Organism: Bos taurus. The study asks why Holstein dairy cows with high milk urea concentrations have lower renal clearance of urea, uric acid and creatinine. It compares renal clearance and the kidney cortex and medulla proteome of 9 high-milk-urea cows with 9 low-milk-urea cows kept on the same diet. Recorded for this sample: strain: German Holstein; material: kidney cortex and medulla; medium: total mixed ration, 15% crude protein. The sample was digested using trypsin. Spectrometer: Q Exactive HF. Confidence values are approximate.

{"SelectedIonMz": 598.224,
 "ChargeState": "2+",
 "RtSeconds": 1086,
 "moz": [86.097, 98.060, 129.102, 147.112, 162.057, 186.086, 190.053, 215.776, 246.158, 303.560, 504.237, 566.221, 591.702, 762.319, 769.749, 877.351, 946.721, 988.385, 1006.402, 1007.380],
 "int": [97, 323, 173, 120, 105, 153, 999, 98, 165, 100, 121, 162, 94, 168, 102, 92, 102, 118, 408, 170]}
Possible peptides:
1. [Acetyl]-M[Oxidation]EDEEEEAR, probability 99%
Formula: C45H70N12O24S
Intensity explained: 60%
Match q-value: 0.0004
Protein: Lysosomal dipeptide transporter MFSD1 (MFSD1, Q1JQC1)
Position in protein: 1-9
Residues whose order the peaks leave open: A8-R9
Labelled peaks:
* 162.057 = a1
* 190.053 = b1
* 246.158 = y2
* 504.237 = y4
* 566.221 = prec-CH4SO++
* 762.319 = y6
* 877.351 = y7
* 988.385 = y8-H2O
* 1006.402 = y8